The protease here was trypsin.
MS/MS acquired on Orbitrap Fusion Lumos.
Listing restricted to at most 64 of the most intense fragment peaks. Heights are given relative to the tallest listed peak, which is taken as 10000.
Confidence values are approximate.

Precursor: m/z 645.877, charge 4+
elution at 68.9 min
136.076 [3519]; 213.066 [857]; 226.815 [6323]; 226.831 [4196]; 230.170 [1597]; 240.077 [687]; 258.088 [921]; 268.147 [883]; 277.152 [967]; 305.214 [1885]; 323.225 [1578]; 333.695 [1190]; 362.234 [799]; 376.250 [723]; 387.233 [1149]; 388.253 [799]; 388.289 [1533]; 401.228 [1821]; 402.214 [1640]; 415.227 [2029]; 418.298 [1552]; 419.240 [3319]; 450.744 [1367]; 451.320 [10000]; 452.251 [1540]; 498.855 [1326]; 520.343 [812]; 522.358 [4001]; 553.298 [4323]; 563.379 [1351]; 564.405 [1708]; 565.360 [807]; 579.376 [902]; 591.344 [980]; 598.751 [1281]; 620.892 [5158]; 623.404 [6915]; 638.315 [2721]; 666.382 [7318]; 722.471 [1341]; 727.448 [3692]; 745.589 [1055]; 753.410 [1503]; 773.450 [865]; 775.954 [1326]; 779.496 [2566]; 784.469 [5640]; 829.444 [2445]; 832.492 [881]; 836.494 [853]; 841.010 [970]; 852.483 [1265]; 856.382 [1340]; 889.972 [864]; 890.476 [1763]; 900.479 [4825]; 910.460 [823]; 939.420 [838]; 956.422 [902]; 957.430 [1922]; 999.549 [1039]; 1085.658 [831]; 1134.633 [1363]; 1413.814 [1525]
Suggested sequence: (tmtpro)-TM(ox)LYAINGGVDEK(tmtpro)LK(tmtpro) (0.99)
Modifications: a TMTpro tag on the N-terminus, oxidation on M2, a TMTpro tag on K13 and a TMTpro tag on K15
Formula: C97[13C]21H197N21[15N]6O33S
Calculated mass: 2579.4814 Da
Cleavages seen: 11 of 14
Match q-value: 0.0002
Measured neutral mass: 2579.479 Da
What each peak is:
y_1: 451.320
b_3: 666.382
y_9 2+: 784.469
y_5 2+: 620.892
b_5: 900.479
b_2: 553.298
y_8 2+: 727.448
immonium Y: 136.076
b_4: 829.444
tag ion: 305.214
y_2: 564.405
y_4 2+: 563.379
y_3 2+: 498.855
y_9-NH3 2+: 775.954
y_10 2+: 841.010
LY internal: 277.152
y_10-NH3 2+: 832.492